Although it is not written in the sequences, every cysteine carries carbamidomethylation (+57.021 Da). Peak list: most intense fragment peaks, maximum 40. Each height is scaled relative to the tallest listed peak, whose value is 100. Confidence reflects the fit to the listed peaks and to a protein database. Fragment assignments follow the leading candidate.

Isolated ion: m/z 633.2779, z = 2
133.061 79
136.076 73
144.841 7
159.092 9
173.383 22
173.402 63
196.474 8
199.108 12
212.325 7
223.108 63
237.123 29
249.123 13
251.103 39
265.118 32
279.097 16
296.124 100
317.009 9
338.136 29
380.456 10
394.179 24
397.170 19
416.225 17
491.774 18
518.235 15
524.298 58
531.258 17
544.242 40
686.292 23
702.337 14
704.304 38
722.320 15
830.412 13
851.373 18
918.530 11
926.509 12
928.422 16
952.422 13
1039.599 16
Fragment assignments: 296.124 (y2), 133.061 (y1), 136.076 (imm. Y), 223.108 (a2), 544.242 (y4), 251.103 (b2), 704.304 (b6-H2O), 265.118 (TY internal), 237.123 (TY-CO internal), 338.136 (b3), 397.170 (y3), 851.373 (b7-H2O), 279.097 (y2-NH3), 928.422 (y7), 722.320 (b6), 952.422 (b8-H2O), 249.123 (FT internal), 199.108 (PT internal), 159.092 (imm. W)
Candidates:
1. SYSPTWFTYN: confident, 99%
Error: +0.9 ppm
Bond coverage: 6 of 9
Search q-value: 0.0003
Measured neutral mass: 1264.541 Da
Termini: one end was not made by the enzyme
Stretches of unproven order: S1-Y2, P4-W6

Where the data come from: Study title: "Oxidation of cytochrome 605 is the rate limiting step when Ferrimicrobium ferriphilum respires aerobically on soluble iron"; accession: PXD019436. Source species: Ferrimicrobium acidiphilum DSM 19497. Conditions of this sample: run type: fraction series; strain: DSM 19497; material: cells; fraction: basic reverse phase fraction 12. Digestion enzyme: trypsin. Data were collected with HCD fragmentation on Orbitrap Fusion.